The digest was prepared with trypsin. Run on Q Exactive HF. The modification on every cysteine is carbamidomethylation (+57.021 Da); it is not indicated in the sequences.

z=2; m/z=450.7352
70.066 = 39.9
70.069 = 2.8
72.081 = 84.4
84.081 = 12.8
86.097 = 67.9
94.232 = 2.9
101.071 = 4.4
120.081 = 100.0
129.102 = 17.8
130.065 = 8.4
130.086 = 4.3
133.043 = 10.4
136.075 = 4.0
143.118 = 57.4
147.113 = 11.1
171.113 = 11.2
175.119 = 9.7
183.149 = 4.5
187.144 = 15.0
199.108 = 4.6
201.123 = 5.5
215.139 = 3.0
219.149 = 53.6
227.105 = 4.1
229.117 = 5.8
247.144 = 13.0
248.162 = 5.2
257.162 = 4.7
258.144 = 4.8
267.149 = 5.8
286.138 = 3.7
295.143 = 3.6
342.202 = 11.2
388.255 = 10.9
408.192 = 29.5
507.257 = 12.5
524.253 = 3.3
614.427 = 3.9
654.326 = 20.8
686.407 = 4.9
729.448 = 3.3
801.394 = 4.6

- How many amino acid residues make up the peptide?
  Residues: 7.

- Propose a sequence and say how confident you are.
  VFFVCTK (99%)

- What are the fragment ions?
  y(1) at 147.113; y(2) at 248.162; y(3) at 408.192; y(4) at 507.257; y(5) at 654.326; y(6) at 801.394; b(2) at 247.144; y(1)-H2O at 129.102; y(1)-NH3 at 130.086; a(2) at 219.149; int. FF-CO at 267.149; int. FF at 295.143; imm(V) at 72.081; imm(K-NH3) at 84.081; imm(F) at 120.081; imm(C(cam)) at 133.043

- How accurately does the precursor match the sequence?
  Taking 450.7360 as the calculated m/z, the error equals -1.8 ppm.

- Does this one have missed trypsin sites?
  Zero missed sites.

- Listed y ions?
  y1, y2, y3, y4, y5 and y6.